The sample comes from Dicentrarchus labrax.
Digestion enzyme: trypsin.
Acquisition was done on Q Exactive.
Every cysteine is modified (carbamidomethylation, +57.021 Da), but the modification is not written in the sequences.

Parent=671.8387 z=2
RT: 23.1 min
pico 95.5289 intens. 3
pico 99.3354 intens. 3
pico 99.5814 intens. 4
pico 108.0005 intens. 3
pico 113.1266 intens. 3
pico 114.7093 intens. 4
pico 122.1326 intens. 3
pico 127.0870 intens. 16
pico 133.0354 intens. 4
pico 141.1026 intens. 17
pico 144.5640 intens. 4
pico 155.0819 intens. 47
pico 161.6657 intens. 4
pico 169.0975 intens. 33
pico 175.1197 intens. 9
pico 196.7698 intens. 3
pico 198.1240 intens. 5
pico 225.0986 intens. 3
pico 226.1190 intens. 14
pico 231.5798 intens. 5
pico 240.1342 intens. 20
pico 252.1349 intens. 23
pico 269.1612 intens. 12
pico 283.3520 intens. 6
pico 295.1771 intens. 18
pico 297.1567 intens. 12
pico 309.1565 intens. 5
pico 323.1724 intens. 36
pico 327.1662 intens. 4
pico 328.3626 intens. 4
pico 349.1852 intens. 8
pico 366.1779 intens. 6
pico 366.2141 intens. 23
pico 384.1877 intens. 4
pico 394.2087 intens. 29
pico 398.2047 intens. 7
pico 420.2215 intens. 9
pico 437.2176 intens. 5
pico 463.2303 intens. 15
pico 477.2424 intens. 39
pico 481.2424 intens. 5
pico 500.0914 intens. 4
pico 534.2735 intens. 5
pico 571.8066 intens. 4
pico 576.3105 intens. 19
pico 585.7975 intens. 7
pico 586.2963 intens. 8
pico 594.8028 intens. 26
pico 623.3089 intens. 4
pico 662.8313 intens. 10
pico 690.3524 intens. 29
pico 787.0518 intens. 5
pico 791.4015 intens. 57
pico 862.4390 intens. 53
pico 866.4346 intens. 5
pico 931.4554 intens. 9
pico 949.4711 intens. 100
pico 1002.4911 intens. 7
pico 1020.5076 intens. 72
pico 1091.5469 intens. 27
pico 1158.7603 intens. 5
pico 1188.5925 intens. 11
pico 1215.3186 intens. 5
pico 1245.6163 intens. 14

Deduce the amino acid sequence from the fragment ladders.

Since the precursor at m/z 671.8387 has charge 2+, its neutral mass is 1341.663 Da.

The y ions, taken from the C-terminus, build up from water plus a proton (19.018):
y1 175.1197: +156.1019 = R
y3 349.1852: +174.0655 = maybe S + S
y4 420.2215: +71.0363 = A
y5 477.2424: +57.0209 = G
y6 576.3105: +99.0681 = V
y7 690.3524: +114.0419 = N
y8 791.4015: +101.0491 = T
y9 862.4390: +71.0375 = A
y10 949.4711: +87.0321 = S
y11 1020.5076: +71.0365 = A
y12 1091.5469: +71.0393 = A
y13 1188.5925: +97.0456 = P
y14 1245.6163: +57.0238 = G
Gap from the last y ion to MH+: 97.05 = P

b series from the N-terminal end, starting value H+ (1.007):
b2 155.0819: +154.0746 = a gap that may be G + P (this step gives no order)
b3 252.1349: +97.0530 = P
b4 323.1724: +71.0375 = A
b5 394.2087: +71.0363 = A
b6 481.2424: +87.0337 = S
b 866.4346: +385.1922 = a gap of unknown composition

That gives PGPAASATNVGA[174.0655 Da]R; these steps do not settle the rest.

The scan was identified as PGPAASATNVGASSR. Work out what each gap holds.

174.0655 = SS (calculated 174.064)
Total: 1341.664 Da calculated, 1341.663 Da from the precursor.

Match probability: 0.99
Identified fragments: 175.1197 (y1), 349.1852 (y3), 420.2215 (y4), 477.2424 (y5), 576.3105 (y6), 690.3524 (y7), 791.4015 (y8), 862.4390 (y9), 949.4711 (y10), 1020.5076 (y11), 1091.5469 (y12), 1188.5925 (y13), 594.8028 (y13(2+)), 1245.6163 (y14), 623.3089 (y14(2+)), 155.0819 (b2), 252.1349 (b3), 323.1724 (b4), 394.2087 (b5), 481.2424 (b6), 866.4346 (b10), 931.4554 (y10-H2O), 1002.4911 (y11-H2O), 585.7975 (y13-H2O(2+)), 463.2303 (b6-H2O), 534.2735 (b7-H2O), 127.0870 (a2), 295.1771 (a4), 366.2141 (a5), 662.8313 (precursor-H2O(2+)), 141.1026 (internal-PA-CO), 169.0975 (internal-PA), 226.1190 (internal-GPA), 240.1342 (internal-PAA), 297.1567 (internal-GPAA), 327.1662 (internal-PAAS), 398.2047 (internal-PAASA), 586.2963 (y13-H2O(2+) iso1)